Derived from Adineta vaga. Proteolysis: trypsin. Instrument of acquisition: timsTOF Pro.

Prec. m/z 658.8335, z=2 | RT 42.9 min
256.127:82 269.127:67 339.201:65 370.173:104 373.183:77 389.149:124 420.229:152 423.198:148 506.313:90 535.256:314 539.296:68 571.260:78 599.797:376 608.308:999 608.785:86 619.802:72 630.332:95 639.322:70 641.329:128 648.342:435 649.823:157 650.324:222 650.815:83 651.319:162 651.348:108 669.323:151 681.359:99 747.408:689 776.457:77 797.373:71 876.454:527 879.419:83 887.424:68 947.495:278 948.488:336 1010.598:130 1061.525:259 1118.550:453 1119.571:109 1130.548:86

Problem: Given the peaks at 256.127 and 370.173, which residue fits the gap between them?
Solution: The gap comes to 114.046. The residue that fits is asparagine (N), residue mass 114.043.

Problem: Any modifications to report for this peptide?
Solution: Yes. On the peptide: carbamidomethylation on C10.

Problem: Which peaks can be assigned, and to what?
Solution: y3 = 420.229 | y4 = 535.256 | y5 = 648.342 | y6 = 747.408 | y7 = 876.454 | y8 = 947.495 | y9 = 1061.525 | y10 = 1118.550 | y11++ = 608.308 | b3 = 256.127 | b4 = 370.173 | b7 = 669.323 | y5-H2O = 630.332 | y11-NH3++ = 599.797 | b5-H2O = 423.198 | b7-H2O = 651.319 | b9-H2O = 879.419 | a7 = 641.329 | p-H2O++ = 649.823 | p-NH3++ = 650.324 | internal PGN = 269.127 | internal LDC[Carbamidomethyl] = 389.149

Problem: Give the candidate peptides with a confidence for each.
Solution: TPGNAEVLDC[Carbamidomethyl]LK
P(correct): 0.99